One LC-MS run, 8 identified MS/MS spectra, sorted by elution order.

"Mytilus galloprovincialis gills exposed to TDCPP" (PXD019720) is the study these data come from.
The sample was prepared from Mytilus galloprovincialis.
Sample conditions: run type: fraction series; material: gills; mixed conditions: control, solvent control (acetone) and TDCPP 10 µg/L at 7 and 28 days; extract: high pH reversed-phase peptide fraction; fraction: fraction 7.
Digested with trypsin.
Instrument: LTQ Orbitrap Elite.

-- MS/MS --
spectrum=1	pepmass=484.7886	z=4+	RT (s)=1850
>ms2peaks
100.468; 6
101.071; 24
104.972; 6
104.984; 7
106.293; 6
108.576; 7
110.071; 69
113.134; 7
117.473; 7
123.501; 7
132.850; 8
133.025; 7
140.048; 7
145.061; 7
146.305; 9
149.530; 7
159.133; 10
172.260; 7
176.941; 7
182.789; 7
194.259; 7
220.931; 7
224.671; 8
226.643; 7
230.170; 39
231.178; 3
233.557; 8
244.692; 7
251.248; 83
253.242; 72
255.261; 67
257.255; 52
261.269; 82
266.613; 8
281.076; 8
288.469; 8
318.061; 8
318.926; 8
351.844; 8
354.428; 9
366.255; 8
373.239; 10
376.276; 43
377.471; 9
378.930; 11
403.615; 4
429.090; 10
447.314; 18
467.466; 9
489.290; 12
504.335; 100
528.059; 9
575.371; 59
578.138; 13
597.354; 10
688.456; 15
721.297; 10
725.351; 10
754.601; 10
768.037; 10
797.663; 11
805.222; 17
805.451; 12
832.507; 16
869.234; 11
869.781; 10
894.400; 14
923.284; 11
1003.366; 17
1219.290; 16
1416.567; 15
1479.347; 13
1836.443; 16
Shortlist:
* (tmt)-DK(tmt)HHQGSLAGAK(tmt) (99%)
Error: -0.3 ppm; Cleavages seen: 6 of 11; Order taken from the database: D1-Q5, G6-S7
Fragment annotation:
376.276 → y1+
447.314 → y2+
504.335 → y3+
575.371 → y4+
688.456 → y5+
832.507 → y7+
101.071 → immonium Q
110.071 → immonium H
230.170 → intact tag

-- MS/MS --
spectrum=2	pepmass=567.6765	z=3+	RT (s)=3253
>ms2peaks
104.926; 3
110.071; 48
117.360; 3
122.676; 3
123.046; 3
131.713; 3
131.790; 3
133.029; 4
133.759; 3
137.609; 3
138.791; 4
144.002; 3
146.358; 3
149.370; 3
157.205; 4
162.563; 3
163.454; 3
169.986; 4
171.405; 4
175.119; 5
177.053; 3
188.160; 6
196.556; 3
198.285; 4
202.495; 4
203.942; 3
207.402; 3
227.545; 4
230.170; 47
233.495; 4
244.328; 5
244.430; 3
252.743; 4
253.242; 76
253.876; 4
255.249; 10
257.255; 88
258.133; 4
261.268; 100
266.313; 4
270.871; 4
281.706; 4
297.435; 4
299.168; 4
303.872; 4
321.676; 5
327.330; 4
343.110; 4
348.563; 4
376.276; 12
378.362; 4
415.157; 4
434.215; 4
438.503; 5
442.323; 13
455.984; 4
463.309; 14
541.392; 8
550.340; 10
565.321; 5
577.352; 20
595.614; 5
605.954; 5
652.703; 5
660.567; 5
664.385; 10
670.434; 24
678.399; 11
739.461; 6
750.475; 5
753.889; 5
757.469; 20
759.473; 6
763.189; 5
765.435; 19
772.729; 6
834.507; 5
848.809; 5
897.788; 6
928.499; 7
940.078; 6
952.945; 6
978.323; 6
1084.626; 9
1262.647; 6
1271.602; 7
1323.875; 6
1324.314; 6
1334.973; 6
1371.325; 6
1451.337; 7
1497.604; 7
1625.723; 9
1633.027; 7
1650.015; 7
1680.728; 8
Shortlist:
* (tmt)-K(tmt)SVYTNSSK(tmt) (90%)
Error: -0.0 ppm; Cleavages seen: 6 of 8; Order taken from the database: K1-V3
Fragment annotation:
376.276 → y1+
463.309 → y2+
550.340 → y3+
664.385 → y4+
765.435 → y5+
928.499 → y6+
230.170 → intact tag

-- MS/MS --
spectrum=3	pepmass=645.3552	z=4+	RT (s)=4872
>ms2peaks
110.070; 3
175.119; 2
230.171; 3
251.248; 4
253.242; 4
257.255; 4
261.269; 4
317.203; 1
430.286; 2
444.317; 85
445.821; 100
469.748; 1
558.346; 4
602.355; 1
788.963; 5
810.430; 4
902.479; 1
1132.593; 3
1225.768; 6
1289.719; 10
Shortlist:
* (tmt)-SIQHDQPIVTQM(ox)VERPTVVR (90%)
Error: +0.7 ppm; Cleavages seen: 6 of 19; Order taken from the database: H4-D5, P7-V19
Fragment annotation:
175.119 → y1+
317.203 → b1+
430.286 → b2+
558.346 → b3+
810.430 → b5+
469.748 → b6++
110.070 → immonium H
230.171 → intact tag

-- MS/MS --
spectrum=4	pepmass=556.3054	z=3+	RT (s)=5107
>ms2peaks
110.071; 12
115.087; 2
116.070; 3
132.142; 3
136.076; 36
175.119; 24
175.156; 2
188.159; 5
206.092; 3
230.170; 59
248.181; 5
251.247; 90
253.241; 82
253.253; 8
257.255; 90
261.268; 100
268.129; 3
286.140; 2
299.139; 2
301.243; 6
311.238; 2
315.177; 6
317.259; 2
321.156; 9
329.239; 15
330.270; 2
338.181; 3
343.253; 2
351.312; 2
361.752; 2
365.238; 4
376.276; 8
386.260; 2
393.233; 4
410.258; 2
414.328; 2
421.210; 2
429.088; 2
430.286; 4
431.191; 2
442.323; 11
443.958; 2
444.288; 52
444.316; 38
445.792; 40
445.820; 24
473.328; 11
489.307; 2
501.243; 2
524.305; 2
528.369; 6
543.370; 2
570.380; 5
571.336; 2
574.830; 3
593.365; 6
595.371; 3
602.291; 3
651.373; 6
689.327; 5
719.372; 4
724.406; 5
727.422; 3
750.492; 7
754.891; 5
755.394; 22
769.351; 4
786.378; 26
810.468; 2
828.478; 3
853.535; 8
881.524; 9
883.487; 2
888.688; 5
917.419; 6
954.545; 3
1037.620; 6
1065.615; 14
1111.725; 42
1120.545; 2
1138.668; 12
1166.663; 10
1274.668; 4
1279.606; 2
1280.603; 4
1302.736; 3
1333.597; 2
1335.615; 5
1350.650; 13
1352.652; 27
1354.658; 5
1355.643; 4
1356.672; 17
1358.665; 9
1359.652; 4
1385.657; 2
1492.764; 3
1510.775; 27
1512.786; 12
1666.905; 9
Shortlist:
* (tmt)-YK(tmt)MPSTYYR (99%)
Error: -0.6 ppm; Cleavages seen: 8 of 8; Order taken from the database: none
Fragment annotation:
175.119 → y1+
338.181 → y2+
501.243 → y3+
602.291 → y4+
689.327 → y5+
786.378 → y6+
917.419 → y7+
1274.668 → y8+
393.233 → b1+
750.492 → b2+
881.524 → b3+
1065.615 → b5+
1166.663 → b6+
321.156 → y2-NH3+
769.351 → y6-NH3+
524.305 → b5-H2O++
574.830 → b6-H2O++
365.238 → a1+
853.535 → a3+
1037.620 → a5+
1138.668 → a6+
1666.905 → precursor+
136.076 → immonium Y
230.170 → intact tag

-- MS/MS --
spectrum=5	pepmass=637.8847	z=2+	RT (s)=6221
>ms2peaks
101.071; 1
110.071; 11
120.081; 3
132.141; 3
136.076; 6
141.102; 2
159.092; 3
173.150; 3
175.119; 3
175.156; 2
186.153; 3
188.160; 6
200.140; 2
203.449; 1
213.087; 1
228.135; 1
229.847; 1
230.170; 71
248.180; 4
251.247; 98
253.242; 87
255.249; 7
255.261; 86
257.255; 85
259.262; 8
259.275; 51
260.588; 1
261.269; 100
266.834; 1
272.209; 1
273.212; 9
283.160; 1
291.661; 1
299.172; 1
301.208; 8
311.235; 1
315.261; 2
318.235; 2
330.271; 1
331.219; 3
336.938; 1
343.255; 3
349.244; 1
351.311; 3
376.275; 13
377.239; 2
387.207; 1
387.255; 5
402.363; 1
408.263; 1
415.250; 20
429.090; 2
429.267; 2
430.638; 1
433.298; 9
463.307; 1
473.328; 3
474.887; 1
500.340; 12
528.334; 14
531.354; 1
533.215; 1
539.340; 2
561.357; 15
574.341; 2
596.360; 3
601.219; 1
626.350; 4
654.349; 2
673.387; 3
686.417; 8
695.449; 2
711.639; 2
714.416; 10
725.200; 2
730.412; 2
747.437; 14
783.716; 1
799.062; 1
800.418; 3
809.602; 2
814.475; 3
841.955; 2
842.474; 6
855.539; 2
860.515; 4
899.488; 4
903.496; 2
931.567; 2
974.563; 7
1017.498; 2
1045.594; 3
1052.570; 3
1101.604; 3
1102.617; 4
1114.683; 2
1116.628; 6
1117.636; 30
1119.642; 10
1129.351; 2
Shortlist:
* (tmt)-ANLWQGK(tmt) (99%)
Error: -0.0 ppm; Cleavages seen: 6 of 6; Order taken from the database: none
Fragment annotation:
376.275 → y1+
433.298 → y2+
561.357 → y3+
747.437 → y4+
860.515 → y5+
974.563 → y6+
301.208 → b1+
415.250 → b2+
528.334 → b3+
714.416 → b4+
842.474 → b5+
899.488 → b6+
730.412 → y4-NH3+
273.212 → a1+
387.255 → a2+
500.340 → a3+
686.417 → a4+
814.475 → a5+
101.071 → immonium Q
159.092 → immonium W
230.170 → intact tag

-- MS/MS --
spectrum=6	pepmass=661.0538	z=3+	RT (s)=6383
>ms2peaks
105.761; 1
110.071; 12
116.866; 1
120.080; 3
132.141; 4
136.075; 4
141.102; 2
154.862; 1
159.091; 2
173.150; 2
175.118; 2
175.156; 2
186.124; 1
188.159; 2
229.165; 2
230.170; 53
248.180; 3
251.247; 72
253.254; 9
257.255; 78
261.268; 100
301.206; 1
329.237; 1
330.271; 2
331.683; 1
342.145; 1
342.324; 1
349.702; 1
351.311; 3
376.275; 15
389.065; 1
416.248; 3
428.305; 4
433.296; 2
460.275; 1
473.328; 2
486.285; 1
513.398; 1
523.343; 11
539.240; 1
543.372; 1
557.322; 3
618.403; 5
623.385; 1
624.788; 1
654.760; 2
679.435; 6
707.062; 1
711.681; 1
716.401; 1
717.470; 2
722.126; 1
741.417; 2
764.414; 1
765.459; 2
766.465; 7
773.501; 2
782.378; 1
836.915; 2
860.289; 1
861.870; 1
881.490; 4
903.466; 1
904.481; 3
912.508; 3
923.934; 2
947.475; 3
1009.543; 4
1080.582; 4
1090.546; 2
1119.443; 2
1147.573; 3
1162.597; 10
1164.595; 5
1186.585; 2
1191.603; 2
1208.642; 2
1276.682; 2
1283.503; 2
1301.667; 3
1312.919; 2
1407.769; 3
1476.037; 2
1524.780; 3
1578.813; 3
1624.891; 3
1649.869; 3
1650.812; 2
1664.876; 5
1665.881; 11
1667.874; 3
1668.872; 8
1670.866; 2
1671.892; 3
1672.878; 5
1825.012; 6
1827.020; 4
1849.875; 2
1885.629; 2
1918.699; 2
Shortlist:
* (tmt)-WK(tmt)QAQDSGVFK(tmt) (90%)
Error: -0.3 ppm; Cleavages seen: 9 of 10; Order taken from the database: G8-V9
Fragment annotation:
376.275 → y1+
523.343 → y2+
679.435 → y4+
766.465 → y5+
881.490 → y6+
1009.543 → y7+
1080.582 → y8+
1208.642 → y9+
416.248 → b1+
773.501 → b2+
1191.603 → y9-NH3+
120.080 → immonium F
159.091 → immonium W
230.170 → intact tag

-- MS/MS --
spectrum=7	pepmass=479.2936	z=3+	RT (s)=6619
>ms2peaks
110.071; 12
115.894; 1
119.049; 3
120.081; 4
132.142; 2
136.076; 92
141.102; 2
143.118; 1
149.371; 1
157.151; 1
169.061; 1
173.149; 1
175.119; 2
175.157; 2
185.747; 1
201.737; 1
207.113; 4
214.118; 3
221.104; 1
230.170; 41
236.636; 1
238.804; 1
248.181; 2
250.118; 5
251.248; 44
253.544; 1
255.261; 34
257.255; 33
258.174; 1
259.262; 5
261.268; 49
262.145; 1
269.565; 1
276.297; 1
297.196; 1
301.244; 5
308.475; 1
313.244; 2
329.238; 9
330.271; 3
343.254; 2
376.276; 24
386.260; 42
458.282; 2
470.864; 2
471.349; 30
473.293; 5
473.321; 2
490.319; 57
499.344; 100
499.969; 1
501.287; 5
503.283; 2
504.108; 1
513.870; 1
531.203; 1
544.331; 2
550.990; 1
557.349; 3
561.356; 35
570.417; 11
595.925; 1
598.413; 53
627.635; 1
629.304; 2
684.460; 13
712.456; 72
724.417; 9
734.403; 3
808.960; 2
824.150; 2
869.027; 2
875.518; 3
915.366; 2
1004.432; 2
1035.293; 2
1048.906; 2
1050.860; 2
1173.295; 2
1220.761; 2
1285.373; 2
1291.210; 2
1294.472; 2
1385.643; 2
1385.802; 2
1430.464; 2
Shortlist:
* (tmt)-VGLVNYANK(tmt) (99%)
Error: -0.7 ppm; Cleavages seen: 8 of 8; Order taken from the database: none
Fragment annotation:
376.276 → y1+
490.319 → y2+
561.356 → y3+
724.417 → y4+
329.238 → b1+
386.260 → b2+
499.344 → b3+
598.413 → b4+
712.456 → b5+
875.518 → b6+
544.331 → y3-NH3+
301.244 → a1+
471.349 → a3+
570.417 → a4+
684.460 → a5+
473.293 → precursor-H2O+++
214.118 → int(VN)
136.076 → immonium Y
230.170 → intact tag

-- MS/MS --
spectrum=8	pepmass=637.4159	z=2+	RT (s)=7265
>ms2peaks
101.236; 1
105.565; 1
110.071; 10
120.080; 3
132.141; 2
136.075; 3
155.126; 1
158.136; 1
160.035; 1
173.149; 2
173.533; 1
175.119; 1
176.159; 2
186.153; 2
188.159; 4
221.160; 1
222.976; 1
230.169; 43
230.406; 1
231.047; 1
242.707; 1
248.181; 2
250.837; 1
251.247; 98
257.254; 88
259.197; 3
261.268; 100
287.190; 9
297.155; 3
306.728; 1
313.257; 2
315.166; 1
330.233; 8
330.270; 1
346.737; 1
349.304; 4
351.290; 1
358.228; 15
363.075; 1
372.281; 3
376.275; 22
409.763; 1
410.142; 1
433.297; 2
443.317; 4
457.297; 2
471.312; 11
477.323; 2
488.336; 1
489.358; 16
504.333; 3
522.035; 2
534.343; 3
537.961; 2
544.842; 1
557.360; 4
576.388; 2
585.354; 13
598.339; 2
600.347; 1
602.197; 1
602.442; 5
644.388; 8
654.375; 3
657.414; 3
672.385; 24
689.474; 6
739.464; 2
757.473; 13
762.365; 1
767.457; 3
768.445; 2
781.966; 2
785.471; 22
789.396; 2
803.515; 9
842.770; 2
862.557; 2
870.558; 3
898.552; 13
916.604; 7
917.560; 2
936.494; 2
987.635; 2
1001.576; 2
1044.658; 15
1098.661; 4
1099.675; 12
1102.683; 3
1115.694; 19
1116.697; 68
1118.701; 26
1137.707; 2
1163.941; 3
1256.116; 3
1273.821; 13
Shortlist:
* (tmt)-GALNSILK(tmt) (99%)
Error: +0.1 ppm; Cleavages seen: 7 of 7; Order taken from the database: none
Fragment annotation:
376.275 → y1+
489.358 → y2+
602.442 → y3+
689.474 → y4+
803.515 → y5+
916.604 → y6+
987.635 → y7+
287.190 → b1+
358.228 → b2+
471.312 → b3+
585.354 → b4+
672.385 → b5+
785.471 → b6+
898.552 → b7+
654.375 → b5-H2O+
767.457 → b6-H2O+
768.445 → b6-NH3+
259.197 → a1+
330.233 → a2+
443.317 → a3+
557.360 → a4+
644.388 → a5+
757.473 → a6+
870.558 → a7+
1273.821 → precursor+
297.155 → int(LNS-H2O)
315.166 → int(LNS)
230.169 → intact tag